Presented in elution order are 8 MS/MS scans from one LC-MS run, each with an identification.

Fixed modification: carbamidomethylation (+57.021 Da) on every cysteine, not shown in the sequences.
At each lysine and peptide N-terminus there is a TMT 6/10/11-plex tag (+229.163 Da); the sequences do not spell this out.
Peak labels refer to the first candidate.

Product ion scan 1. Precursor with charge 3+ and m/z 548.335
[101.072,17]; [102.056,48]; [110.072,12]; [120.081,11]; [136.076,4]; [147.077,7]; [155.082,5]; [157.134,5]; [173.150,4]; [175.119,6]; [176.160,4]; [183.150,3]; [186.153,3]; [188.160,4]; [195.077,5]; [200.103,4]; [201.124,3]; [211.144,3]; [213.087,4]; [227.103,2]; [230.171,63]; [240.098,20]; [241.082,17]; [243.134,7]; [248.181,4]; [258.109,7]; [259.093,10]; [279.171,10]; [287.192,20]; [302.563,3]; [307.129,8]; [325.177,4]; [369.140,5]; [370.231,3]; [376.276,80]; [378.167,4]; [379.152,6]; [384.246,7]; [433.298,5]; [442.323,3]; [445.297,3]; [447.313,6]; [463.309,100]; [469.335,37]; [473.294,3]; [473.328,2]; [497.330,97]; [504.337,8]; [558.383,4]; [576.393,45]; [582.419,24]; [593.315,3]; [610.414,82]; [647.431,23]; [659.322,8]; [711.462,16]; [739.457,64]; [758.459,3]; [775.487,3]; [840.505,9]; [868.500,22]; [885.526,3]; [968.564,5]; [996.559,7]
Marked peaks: 376.276: y1+ +K; 463.309: y2+ +S; 576.393: y3+ +L; 647.431: y4+ +A; 775.487: y5+ +Q; 287.192: b1+ +G; 384.246: b2+ +P; 497.330: b3+ +L; 610.414: b4+ +L; 739.457: b5+ +E; 868.500: b6+ +E; 996.559: b7+ +Q; 445.297: y2-H2O+; 558.383: y3-H2O+; 758.459: y5-NH3+; 469.335: a3+; 582.419: a4+; 711.462: a5+; 840.505: a6+; 968.564: a7+; 183.150: int. PL-CO; 200.103: int. QA; 201.124: int. LS; 211.144: int. PL; 240.098: int. EQ-H2O; 241.082: int. EE-H2O; 243.134: int. LE; 258.109: int. EQ; 259.093: int. EE; 101.072: immonium Q; 102.056: immonium E; 230.171: intact tag
Possible peptides: {"GPLLEEQALSK": "firm"}
PTMs: only the fixed ones
Share of listed intensity explained: 84%
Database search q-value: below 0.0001
Source protein: Protein FAM98B (Fam98b, Q80VD1)
Location: 27-37

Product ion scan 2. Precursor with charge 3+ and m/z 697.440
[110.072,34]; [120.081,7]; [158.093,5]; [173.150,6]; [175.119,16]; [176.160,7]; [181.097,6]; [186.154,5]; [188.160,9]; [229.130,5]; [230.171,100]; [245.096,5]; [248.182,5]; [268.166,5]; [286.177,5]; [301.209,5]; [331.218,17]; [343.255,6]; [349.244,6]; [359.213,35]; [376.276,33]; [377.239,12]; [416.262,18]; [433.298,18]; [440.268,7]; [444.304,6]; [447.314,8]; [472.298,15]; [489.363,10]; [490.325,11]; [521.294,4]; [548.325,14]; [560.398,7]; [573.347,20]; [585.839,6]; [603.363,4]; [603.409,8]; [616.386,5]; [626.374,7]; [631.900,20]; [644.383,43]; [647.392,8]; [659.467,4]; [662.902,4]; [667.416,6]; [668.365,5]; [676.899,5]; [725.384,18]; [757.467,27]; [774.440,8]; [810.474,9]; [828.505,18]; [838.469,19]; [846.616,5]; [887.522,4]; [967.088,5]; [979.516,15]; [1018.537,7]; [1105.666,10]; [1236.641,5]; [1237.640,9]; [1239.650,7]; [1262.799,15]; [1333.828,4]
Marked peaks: 376.276: y1+ +K; 489.363: y2+ +I; 846.616: y3+ +K; 1262.799: y7+; 631.900: y7++; 1333.828: y8+ +A; 667.416: y8++; 359.213: b1+ +E; 472.298: b2+ +I; 573.347: b3+ +T; 644.383: b4+ +A; 757.467: b5+ +L; 828.505: b6+ +A; 626.374: b4-H2O+; 331.218: a1+; 444.304: a2+; 616.386: a4+; 268.166: int. ITA-H2O; 286.177: int. ITA; 774.440: int. PSTMK; 887.522: int. PSTMKI; 230.171: intact tag
Possible peptides: {"EITALAPSTMKIK": "firm"}
PTMs: only the fixed ones
Share of listed intensity explained: 52%
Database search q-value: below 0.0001
Another precursor seems to contribute: FLICTDVAAR (2+, m/z 697.89): 175.119: y1+; 416.262: y4+; 490.325: b2+; 603.409: b3+; 979.516: b6+; 1018.537: y9+

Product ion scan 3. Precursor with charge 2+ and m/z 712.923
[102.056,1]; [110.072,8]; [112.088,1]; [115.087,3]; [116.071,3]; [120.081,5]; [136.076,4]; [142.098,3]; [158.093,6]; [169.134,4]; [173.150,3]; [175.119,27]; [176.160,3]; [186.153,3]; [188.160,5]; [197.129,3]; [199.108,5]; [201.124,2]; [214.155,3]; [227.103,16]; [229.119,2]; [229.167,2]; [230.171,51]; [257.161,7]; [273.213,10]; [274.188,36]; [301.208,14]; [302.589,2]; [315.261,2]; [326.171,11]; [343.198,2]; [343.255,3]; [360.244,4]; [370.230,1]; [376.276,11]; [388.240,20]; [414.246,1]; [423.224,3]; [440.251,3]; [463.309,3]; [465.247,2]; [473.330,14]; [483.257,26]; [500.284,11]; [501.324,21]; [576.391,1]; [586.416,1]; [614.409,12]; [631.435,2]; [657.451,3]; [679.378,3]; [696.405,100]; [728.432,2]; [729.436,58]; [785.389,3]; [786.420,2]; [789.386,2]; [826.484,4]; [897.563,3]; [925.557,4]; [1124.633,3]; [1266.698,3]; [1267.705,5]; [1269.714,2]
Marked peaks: 175.119: y1+ +R; 274.188: y2+ +V; 500.284: y4+ +PE; 696.405: y6+ +PV; 1124.633: y10+; 301.208: b1+ +A; 388.240: b2+ +S; 501.324: b3+ +L; 614.409: b4+ +L; 729.436: b5+ +D; 826.484: b6+ +P; 925.557: b7+ +V; 158.093: y1-NH3+; 257.161: y2-NH3+; 483.257: y4-NH3+; 679.378: y6-NH3+; 370.230: b2-H2O+; 273.213: a1+; 360.244: a2+; 473.330: a3+; 586.416: a4+; 897.563: a7+; 169.134: int. PV-CO; 197.129: int. PV; 199.108: int. PE-CO; 201.124: int. SL; 227.103: int. PE; 229.119: int. LD; 326.171: int. LDP; 423.224: int. PVPE; 102.056: immonium E; 112.088: immonium R-NH3; 230.171: intact tag
Possible peptides: {"ASLLDPVPEVR": "firm"}
PTMs: only the fixed ones
Share of listed intensity explained: 83%
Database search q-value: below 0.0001
Source protein: Stalled ribosome sensor GCN1 (Gcn1, E9PVA8)
Location: 1664-1674

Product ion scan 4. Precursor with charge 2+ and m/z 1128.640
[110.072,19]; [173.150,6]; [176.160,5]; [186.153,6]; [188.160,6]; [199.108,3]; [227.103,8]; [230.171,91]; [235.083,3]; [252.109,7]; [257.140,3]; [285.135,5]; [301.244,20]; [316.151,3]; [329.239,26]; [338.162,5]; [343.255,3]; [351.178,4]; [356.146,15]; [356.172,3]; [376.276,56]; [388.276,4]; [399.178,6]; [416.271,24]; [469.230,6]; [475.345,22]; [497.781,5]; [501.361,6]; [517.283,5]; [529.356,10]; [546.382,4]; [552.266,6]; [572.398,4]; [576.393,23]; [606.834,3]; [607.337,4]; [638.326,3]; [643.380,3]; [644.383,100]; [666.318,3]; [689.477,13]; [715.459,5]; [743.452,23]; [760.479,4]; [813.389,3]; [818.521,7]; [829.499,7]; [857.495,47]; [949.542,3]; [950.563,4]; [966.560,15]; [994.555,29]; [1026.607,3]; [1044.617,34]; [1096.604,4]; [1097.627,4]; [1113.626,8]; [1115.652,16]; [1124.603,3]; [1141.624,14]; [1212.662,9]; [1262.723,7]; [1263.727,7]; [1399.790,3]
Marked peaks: 376.276: y1+ +K; 475.345: y2+ +V; 576.393: y3+ +T; 689.477: y4+ +L; 818.521: y5+ +E; 1044.617: y7+ +PE; 1115.652: y8+ +A; 1262.723: y9+ +F; 1399.790: y10+ +H; 329.239: b1+ +V; 416.271: b2+ +S; 529.356: b3+ +L; 644.383: b4+ +D; 743.452: b5+ +V; 857.495: b6+ +N; 994.555: b7+ +H; 1141.624: b8+ +F; 1212.662: b9+ +A; 606.834: b9++; 1026.607: y7-H2O+; 1124.603: b8-NH3+; 301.244: a1+; 388.276: a2+; 501.361: a3+; 715.459: a5+; 829.499: a6+; 966.560: a7+; 1113.626: a8+; 199.108: int. PE-CO; 227.103: int. PE; 252.109: int. NH; 257.140: int. HF-CO; 285.135: int. HF; 316.151: int. SLD; 351.178: int. VNH; 356.146: int. PEE; 356.172: int. HFA; 399.178: int. NHF; 469.230: int. PEEL; 110.072: immonium H; 230.171: intact tag; 607.337: b9++ M+1; 1263.727: y9+ M+1
Possible peptides: {"VSLDVNHFAPEELTVK": "firm"}
PTMs: only the fixed ones
Share of listed intensity explained: 89%
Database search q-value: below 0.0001
Source protein: Heat shock protein beta-1 (Hspb1, P14602)
Location: 101-116

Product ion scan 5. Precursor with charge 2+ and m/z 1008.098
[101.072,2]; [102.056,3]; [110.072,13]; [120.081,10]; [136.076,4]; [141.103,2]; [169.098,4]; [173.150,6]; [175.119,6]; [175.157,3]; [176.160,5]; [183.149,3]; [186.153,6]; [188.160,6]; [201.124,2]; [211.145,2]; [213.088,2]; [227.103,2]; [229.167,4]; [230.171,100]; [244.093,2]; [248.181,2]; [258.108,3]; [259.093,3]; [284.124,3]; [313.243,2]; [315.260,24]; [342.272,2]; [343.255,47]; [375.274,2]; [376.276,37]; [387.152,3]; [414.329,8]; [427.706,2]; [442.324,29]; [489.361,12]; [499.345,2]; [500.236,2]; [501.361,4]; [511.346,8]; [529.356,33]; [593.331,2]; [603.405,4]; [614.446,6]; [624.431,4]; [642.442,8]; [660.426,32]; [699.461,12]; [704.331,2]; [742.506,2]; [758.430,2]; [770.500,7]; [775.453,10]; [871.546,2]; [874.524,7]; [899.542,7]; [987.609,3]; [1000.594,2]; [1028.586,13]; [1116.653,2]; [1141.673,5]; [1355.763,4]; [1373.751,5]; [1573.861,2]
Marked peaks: 376.276: y1+ +K; 489.361: y2+ +L; 603.405: y3+ +N; 660.426: y4+ +G; 775.453: y5+ +D; 874.524: y6+ +V; 987.609: y7+ +I; 1116.653: y8+ +E; 1373.751: y11+ +GAE; 1573.861: y13+ +SI; 343.255: b1+ +L; 442.324: b2+ +V; 529.356: b3+ +S; 642.442: b4+ +I; 699.461: b5+ +G; 770.500: b6+ +A; 899.542: b7+ +E; 1028.586: b8+ +E; 1141.673: b9+ +I; 1355.763: b11+ +VD; 758.430: y5-NH3+; 511.346: b3-H2O+; 624.431: b4-H2O+; 315.260: a1+; 414.329: a2+; 501.361: a3+; 614.446: a4+; 742.506: a6+; 871.546: a7+; 1000.594: a8+; 201.124: int. SI; 258.108: int. GAE; 259.093: int. EE; 387.152: int. GAEE; 102.056: immonium E; 230.171: intact tag
Possible peptides: {"LVSIGAEEIVDGNLK": "firm"}
PTMs: only the fixed ones
Share of listed intensity explained: 81%
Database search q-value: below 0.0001
Source protein: Alpha-actinin-3 (Actn3, O88990)
Location: 120-134

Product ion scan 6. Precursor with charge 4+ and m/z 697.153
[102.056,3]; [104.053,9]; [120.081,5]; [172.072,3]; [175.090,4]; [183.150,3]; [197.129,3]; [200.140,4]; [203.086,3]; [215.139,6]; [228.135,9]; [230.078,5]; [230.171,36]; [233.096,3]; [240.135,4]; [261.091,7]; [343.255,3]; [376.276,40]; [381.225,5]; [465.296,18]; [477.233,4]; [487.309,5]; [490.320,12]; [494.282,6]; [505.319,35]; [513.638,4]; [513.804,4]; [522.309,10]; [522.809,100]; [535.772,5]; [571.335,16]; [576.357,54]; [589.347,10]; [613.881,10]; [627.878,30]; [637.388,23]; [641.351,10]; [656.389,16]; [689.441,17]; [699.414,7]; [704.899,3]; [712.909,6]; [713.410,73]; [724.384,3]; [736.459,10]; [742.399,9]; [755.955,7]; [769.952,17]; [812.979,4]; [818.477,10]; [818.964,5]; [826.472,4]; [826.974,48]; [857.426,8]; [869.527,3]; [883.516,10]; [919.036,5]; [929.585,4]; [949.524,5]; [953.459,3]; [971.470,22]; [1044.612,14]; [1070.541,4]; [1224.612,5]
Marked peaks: 376.276: y1+ +K; 505.319: y2+ +E; 576.357: y3+ +A; 689.441: y4+ +I; 818.477: y5+ +E; 949.524: y6+ +M; 343.255: b1+ +L; 929.585: b4+ +NKD; 465.296: b4++; 1044.612: b5+ +D; 522.809: b5++; 571.335: b6++ +P; 627.878: b7++ +I; 656.389: b8++ +G; 713.410: b9++ +N; 769.952: b10++ +I; 826.974: b11++ +N; 883.516: b12++ +L; 919.036: b13++ +A; 487.309: y2-H2O+; 513.804: b5-H2O++; 704.899: b9-NH3++; 172.072: int. GN; 175.090: int. AM-CO; 200.140: int. NI-CO; 203.086: int. AM; 228.135: int. NI; 233.096: int. ME-CO; 261.091: int. ME; 102.056: immonium E; 104.053: immonium M; 230.171: intact tag
Possible peptides: {"LNKDDPIGNINLAMEIAEK": "firm"}
PTMs: only the fixed ones
Share of listed intensity explained: 73%
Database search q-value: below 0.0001
Source protein: Alpha-actinin-2 (Actn2, Q9JI91)
Location: 203-221

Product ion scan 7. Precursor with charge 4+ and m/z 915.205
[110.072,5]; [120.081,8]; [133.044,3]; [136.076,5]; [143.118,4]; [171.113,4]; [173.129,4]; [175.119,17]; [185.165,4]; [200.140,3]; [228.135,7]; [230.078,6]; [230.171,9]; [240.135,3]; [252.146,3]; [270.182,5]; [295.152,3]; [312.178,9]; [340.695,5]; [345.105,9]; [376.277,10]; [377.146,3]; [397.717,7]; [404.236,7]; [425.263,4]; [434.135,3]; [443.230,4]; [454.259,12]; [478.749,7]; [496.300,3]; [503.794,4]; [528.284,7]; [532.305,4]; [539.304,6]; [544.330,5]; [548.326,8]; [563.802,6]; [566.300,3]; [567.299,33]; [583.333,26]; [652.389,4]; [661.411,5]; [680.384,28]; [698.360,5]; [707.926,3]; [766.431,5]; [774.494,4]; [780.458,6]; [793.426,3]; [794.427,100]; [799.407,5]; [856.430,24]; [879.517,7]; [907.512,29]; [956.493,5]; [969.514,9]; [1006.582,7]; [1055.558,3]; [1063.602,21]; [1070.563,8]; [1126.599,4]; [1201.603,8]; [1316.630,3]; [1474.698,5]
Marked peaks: 175.119: y1+ +R; 312.178: y2+ +H; 425.263: y3+ +L; 496.300: y4+ +A; 583.333: y5+ +S; 698.360: y6+ +D; 799.407: y7+ +T; 856.430: y8+ +G; 969.514: y9+ +I; 1070.563: y10+ +T; 1201.603: y11+ +M; 1316.630: y12+ +D; 1474.698: y14+ +GT; 404.236: b2+ +SS; 567.299: b3+ +Y; 680.384: b4+ +L; 794.427: b5+ +N; 907.512: b6+ +I; 1006.582: b7+ +V; 1063.602: b8+ +G; 295.152: y2-NH3+; 539.304: a3+; 652.389: a4+; 766.431: a5+; 879.517: a6+; 143.118: int. GL-CO; 171.113: int. GL; 200.140: int. LN-CO; 228.135: int. LN; 230.078: int. DN; 270.182: int. IVG; 345.105: int. DND; 377.146: int. NDF; 434.135: int. CGTD; 110.072: immonium H; 120.081: immonium F; 133.044: immonium C(cam); 136.076: immonium Y; 230.171: intact tag
Possible peptides: {"SSYLNIVGLVGSIDNDFCGTDMTIGTDSALHR": "firm"}
PTMs: only the fixed ones
Share of listed intensity explained: 77%
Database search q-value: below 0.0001
Source protein: ATP-dependent 6-phosphofructokinase, muscle type (Pfkm, P47857)
Location: 153-184

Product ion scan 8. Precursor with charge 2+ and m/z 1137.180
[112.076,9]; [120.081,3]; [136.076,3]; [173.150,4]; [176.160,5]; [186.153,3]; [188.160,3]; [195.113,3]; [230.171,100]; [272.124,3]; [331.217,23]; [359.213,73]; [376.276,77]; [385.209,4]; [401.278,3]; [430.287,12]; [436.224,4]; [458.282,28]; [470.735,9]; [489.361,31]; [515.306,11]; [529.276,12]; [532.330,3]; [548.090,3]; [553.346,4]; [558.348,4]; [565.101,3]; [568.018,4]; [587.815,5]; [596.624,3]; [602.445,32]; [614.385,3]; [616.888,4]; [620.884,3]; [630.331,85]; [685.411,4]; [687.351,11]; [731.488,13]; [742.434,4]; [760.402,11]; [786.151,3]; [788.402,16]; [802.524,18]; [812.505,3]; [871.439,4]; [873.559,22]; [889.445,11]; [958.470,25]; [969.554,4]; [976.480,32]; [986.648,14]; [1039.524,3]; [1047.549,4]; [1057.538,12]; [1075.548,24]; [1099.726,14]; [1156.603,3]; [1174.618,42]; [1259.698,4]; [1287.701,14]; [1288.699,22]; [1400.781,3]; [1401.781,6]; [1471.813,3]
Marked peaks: 376.276: y1+ +K; 489.361: y2+ +L; 602.445: y3+ +L; 731.488: y4+ +E; 802.524: y5+ +A; 873.559: y6+ +A; 986.648: y7+ +I; 1099.726: y8+ +I; 359.213: b1+ +E; 458.282: b2+ +V; 515.306: b3+ +G; 630.331: b4+ +D; 687.351: b5+ +G; 788.402: b6+ +T; 889.445: b7+ +T; 976.480: b8+ +S; 1075.548: b9+ +V; 1174.618: b10+ +V; 1287.701: b11+ +I; 1400.781: b12+ +I; 1471.813: b13+ +A; 871.439: b7-H2O+; 958.470: b8-H2O+; 1057.538: b9-H2O+; 1156.603: b10-H2O+; 331.217: a1+; 430.287: a2+; 760.402: a6+; 1047.549: a9+; 1259.698: a11+; 272.124: int. VGD; 385.209: int. IAAE; 230.171: intact tag; 1288.699: b11+ M+1; 1401.781: b12+ M+1
Possible peptides: {"EVGDGTTSVVIIAAELLK": "firm"}
PTMs: only the fixed ones
Share of listed intensity explained: 87%
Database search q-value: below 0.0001
Source protein: T-complex protein 1 subunit alpha (Tcp1, P11983)
Location: 85-102

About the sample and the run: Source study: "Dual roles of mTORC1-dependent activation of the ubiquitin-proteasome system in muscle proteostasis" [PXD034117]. The specimen is from Mus musculus. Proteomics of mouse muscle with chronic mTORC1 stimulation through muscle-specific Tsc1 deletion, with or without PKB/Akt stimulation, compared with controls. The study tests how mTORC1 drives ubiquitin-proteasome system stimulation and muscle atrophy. Sample conditions: material: skeletal muscle. Digest: trypsin. The data come from Q Exactive HF.